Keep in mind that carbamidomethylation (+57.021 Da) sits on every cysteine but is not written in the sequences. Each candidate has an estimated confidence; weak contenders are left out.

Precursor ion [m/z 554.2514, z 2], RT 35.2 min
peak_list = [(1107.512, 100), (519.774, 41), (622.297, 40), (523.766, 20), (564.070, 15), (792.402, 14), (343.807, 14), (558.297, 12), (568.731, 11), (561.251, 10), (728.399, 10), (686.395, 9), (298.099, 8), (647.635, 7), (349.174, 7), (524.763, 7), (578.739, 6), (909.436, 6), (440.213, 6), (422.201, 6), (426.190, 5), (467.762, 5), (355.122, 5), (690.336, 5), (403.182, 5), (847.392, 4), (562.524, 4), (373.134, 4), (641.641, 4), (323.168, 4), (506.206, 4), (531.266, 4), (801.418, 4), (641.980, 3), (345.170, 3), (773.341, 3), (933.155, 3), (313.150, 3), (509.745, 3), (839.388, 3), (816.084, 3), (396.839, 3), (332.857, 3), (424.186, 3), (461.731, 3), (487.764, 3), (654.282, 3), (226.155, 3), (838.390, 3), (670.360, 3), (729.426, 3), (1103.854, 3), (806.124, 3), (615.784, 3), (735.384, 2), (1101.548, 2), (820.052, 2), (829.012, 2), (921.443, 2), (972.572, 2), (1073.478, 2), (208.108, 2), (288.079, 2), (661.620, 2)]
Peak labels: y5 at 622.297, y6 at 735.384, y7 at 792.402, y8 at 921.443, b4 at 373.134, y5-CH4SO at 558.297, y7-CH4SO at 728.399, b3-H2O at 298.099, b4-H2O at 355.122, parent at 1107.512
Top candidate: EGEGIM[+15.9949]AQTR (confidence 90%)
PTMs: oxidation on M6 | Chemical formula: C43H74N14O18S | Monoisotopic mass: 1106.5026 Da | Precursor mass error: -13.0 ppm | Share of listed intensity explained: 40% | Bond coverage: 4 of 9 | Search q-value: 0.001 | From protein: Elongation factor 1-alpha (tuf, A0A1N5VKZ6) | Position in protein: 120-129 | Protein's organism: Cuniculiplasma divulgatum

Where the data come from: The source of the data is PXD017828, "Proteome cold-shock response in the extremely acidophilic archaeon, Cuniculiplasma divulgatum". Sample organism: Cuniculiplasma divulgatum. Sample conditions: strain: S5 (JCM 30642T); material: cells; medium: modified DSMZ medium 88. Digestion of the proteins employed trypsin.